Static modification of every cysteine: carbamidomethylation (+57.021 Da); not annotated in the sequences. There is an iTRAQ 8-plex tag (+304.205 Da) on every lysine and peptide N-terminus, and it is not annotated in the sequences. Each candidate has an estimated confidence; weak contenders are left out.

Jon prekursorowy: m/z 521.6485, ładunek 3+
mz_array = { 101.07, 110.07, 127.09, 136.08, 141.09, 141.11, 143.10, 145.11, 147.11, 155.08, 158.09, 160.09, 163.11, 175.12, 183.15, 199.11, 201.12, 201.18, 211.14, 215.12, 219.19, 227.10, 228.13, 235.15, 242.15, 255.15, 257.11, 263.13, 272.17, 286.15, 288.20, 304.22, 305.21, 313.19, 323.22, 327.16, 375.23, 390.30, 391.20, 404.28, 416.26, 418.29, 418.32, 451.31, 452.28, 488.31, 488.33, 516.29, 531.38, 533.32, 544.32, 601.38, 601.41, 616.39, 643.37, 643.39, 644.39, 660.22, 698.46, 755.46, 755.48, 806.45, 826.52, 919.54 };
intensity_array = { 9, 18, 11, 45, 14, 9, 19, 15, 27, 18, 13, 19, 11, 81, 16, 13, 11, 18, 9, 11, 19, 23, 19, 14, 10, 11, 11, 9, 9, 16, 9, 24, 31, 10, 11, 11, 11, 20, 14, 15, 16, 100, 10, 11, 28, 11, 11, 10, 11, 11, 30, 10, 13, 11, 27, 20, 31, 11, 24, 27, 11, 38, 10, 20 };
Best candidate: LPEIYVQLQR - 90%
Elemental formula: C65[13C]7H119N18[15N]O19 | Calculated mass: 1561.9135 Da | Precursor mass error: +6.5 ppm | Explained intensity: 39% | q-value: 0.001 | Taxon: Mus musculus | Observed mass: 1561.924 Da
Matched peaks:
b1: 418.29
y1: 175.12
immonium Y: 136.08
y6: 806.45
b3: 644.39
y4: 544.32
a1: 390.30
y5: 643.39
y7: 919.54
y2-NH3: 286.15
y3: 416.26
y1-NH3: 158.09
a3: 616.39
y8-NH3^2: 516.29
immonium Q: 101.07

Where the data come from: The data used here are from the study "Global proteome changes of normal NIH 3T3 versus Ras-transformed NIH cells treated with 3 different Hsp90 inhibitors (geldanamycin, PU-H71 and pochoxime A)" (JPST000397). The sample is from Mus musculus. The sample was digested using trypsin. MS used: TripleTOF 5600.